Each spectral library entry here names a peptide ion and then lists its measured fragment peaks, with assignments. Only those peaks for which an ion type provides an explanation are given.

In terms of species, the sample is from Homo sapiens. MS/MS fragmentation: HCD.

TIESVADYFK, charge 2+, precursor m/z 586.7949
peak_mz=120.081 | rel_int=6 | label=F immonium
peak_mz=129.102 | rel_int=5 | label=y1-H2O
peak_mz=136.076 | rel_int=20 | label=Y immonium
peak_mz=147.113 | rel_int=5 | label=y1
peak_mz=187.107 | rel_int=2 | label=int SV
peak_mz=187.144 | rel_int=100 | label=a2
peak_mz=197.129 | rel_int=3 | label=b2-H2O
peak_mz=199.071 | rel_int=2 | label=int ES-H2O
peak_mz=215.139 | rel_int=21 | label=b2
peak_mz=217.082 | rel_int=2 | label=int ES
peak_mz=243.134 | rel_int=20 | label=int IE
peak_mz=276.170 | rel_int=2 | label=y2-H2O
peak_mz=279.098 | rel_int=2 | label=int DY
peak_mz=286.141 | rel_int=2 | label=int VAD
peak_mz=294.181 | rel_int=9 | label=y2
peak_mz=298.139 | rel_int=3 | label=int ESV-H2O
peak_mz=316.153 | rel_int=1 | label=int ESV
peak_mz=350.135 | rel_int=3 | label=int ADY
peak_mz=373.171 | rel_int=4 | label=int SVAD
peak_mz=457.244 | rel_int=10 | label=y3
peak_mz=572.271 | rel_int=9 | label=y4
peak_mz=643.308 | rel_int=11 | label=y5
peak_mz=742.373 | rel_int=3 | label=y6
peak_mz=829.408 | rel_int=10 | label=y7
peak_mz=940.436 | rel_int=7 | label=y8-H2O
peak_mz=958.451 | rel_int=22 | label=y8
Reliability: 99%

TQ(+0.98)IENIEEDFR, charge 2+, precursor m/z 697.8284
peak_mz=120.081 | rel_int=6 | label=F immonium
peak_mz=175.120 | rel_int=28 | label=y1
peak_mz=203.104 | rel_int=61 | label=a2
peak_mz=213.090 | rel_int=4 | label=b2-H2O
peak_mz=215.140 | rel_int=16 | label=int Q(+0.98)I-CO
peak_mz=231.099 | rel_int=100 | label=b2
peak_mz=243.135 | rel_int=18 | label=int Q(+0.98)I
peak_mz=322.189 | rel_int=83 | label=y2
peak_mz=344.183 | rel_int=15 | label=b3
peak_mz=357.179 | rel_int=10 | label=int IEN
peak_mz=437.214 | rel_int=6 | label=y3
peak_mz=566.259 | rel_int=14 | label=y4
peak_mz=695.303 | rel_int=47 | label=y5
peak_mz=808.388 | rel_int=21 | label=y6
peak_mz=922.431 | rel_int=54 | label=y7
peak_mz=1033.467 | rel_int=12 | label=y8-H2O
peak_mz=1051.475 | rel_int=67 | label=y8
peak_mz=1164.558 | rel_int=45 | label=y9
Reliability: 99%